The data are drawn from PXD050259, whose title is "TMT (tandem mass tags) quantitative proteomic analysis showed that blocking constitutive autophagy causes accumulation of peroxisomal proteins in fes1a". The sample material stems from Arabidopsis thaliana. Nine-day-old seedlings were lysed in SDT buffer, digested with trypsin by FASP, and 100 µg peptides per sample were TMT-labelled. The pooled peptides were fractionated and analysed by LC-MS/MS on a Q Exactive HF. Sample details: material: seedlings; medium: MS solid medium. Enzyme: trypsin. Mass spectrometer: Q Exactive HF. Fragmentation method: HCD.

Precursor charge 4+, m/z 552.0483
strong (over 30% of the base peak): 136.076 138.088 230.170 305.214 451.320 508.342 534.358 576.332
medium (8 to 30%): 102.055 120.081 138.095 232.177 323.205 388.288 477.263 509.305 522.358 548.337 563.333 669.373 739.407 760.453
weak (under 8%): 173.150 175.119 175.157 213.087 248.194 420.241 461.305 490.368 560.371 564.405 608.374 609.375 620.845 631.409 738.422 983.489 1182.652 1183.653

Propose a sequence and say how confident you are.
(tmtpro)-DGVYEPDFEK(tmtpro)LER
Chance of being right: 99%
Other candidates: none found

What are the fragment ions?
175.119 (y1), 563.333 (y6(2+)), 620.845 (y7(2+)), 669.373 (y8(2+)), 420.241 (b1), 477.263 (b2), 576.332 (b3), 548.337 (a3), 102.055 (E immonium), 120.081 (F immonium), 136.076 (Y immonium), 305.214 (whole tag)